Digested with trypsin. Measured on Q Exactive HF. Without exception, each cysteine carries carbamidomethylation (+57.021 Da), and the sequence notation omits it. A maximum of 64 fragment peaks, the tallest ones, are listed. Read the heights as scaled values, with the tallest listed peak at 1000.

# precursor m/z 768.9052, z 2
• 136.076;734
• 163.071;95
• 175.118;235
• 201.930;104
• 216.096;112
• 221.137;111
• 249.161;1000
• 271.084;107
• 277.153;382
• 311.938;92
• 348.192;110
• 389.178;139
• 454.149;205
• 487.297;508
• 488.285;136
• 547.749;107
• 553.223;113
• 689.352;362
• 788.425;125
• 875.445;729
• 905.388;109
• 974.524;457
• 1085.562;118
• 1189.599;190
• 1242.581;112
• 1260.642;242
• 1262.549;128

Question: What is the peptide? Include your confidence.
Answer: YIASQVSVSDAGALR
Match confidence: near certain

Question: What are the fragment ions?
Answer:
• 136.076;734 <imm Y>
• 163.071;95 <?>
• 175.118;235 <y1>
• 201.930;104 <?>
• 216.096;112 <int(SQ)>
• 221.137;111 <?>
• 249.161;1000 <a2>
• 271.084;107 <?>
• 277.153;382 <b2>
• 311.938;92 <?>
• 348.192;110 <b3>
• 389.178;139 <?>
• 454.149;205 <?>
• 487.297;508 <y5>
• 488.285;136 <?>
• 547.749;107 <?>
• 553.223;113 <?>
• 689.352;362 <y7>
• 788.425;125 <y8>
• 875.445;729 <y9>
• 905.388;109 <?>
• 974.524;457 <y10>
• 1085.562;118 <y11-NH3>
• 1189.599;190 <y12>
• 1242.581;112 <?>
• 1260.642;242 <y13>
• 1262.549;128 <?>

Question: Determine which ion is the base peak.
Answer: m/z 249.161: a2, the first 2 residues (YI), charge 1+, minus CO.